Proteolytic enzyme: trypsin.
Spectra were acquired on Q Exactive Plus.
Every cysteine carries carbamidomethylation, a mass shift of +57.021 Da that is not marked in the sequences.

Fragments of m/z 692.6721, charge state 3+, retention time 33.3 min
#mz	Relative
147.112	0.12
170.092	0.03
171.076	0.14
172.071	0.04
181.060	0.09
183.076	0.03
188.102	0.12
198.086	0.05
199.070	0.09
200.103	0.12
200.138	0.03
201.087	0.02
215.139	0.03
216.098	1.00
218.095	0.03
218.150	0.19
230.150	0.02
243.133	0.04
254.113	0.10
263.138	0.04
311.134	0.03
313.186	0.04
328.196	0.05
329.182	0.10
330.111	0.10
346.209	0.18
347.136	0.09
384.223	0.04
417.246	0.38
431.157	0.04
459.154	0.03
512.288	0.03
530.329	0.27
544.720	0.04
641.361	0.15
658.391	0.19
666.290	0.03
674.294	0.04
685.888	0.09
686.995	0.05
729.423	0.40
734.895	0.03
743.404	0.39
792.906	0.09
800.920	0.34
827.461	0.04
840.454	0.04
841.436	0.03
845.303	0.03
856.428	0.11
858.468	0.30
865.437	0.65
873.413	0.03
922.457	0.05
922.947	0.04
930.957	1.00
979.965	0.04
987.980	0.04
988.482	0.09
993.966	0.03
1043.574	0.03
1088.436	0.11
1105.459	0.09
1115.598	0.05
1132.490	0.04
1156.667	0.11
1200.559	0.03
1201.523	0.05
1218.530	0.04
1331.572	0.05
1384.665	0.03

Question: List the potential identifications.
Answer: TNMEDDRVGSLEAQLAQAK
Estimated confidence: almost certain, 99%
Competing matches: n/a

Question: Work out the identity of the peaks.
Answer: y1 = 147.112, int(EA-H2O) = 183.076, a2 = 188.102, b2-H2O = 198.086, b2-NH3 = 199.070, int(AQ) = 200.103, y2-H2O = 200.138, int(EA) = 201.087, int(LE-CO) = 215.139, b2 = 216.098, y2 = 218.150, int(LE) = 243.133, int(AQL) = 313.186, y3-H2O = 328.196, y3-NH3 = 329.182, b3-NH3 = 330.111, y3 = 346.209, b3 = 347.136, int(AQLA) = 384.223, y4 = 417.246, b4-NH3 = 459.154, y5 = 530.329, b10-NH3++ = 544.720, y6-NH3 = 641.361, y6 = 658.391, b12++ = 674.294, y13++ = 685.888, p-NH3+++ = 686.995, y7 = 729.423, y14-NH3++ = 734.895, y14++ = 743.404, y15++ = 800.920, y8-H2O = 840.454, y8-NH3 = 841.436, b7-NH3 = 845.303, y16-H2O++ = 856.428, y8 = 858.468, y16++ = 865.437, y17++ = 930.957, y18++ = 987.980, b10-NH3 = 1088.436, b10 = 1105.459, y11 = 1115.598, b11-NH3 = 1201.523, b11 = 1218.530

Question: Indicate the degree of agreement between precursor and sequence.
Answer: The theoretical m/z is 692.6724, which gives an error of -0.4 ppm.

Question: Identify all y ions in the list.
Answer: y1, y2, y3, y4, y5, y6, y7, y8, y11, y13, y14, y15, y16, y17 and y18.

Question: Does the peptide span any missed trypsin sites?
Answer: The chain stayed uncut after R7, which makes 1.

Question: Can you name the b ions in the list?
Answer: b2, b3, b10, b11 and b12.